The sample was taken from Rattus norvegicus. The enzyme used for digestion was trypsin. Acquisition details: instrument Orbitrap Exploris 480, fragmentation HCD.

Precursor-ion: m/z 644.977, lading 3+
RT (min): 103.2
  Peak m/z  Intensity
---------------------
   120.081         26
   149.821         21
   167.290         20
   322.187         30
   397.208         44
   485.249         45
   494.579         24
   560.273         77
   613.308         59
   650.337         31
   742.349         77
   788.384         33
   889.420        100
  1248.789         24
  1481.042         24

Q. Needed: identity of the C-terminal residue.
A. Arginine [R].

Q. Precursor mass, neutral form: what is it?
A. The expression (m/z − 1.00728) × 3 evaluates to 1931.909 Da.

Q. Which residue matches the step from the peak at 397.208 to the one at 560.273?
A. The gap amounts to 163.065; the matching residue is tyrosine (Y) at residue mass 163.063.

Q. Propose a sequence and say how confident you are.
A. PVAEYIDQQFEQYFR (prob. 99%)

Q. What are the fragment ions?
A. 120.081 [imm F], 322.187 [y2], 397.208 [b4], 485.249 [y3], 560.273 [b5], 613.308 [y4], 742.349 [y5], 788.384 [b7], 889.420 [y6]

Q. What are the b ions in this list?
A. b4, b5 and b7.

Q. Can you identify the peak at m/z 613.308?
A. At m/z 613.308 the ion is y4, which denotes the last 4 residues (QYFR), charge 1+.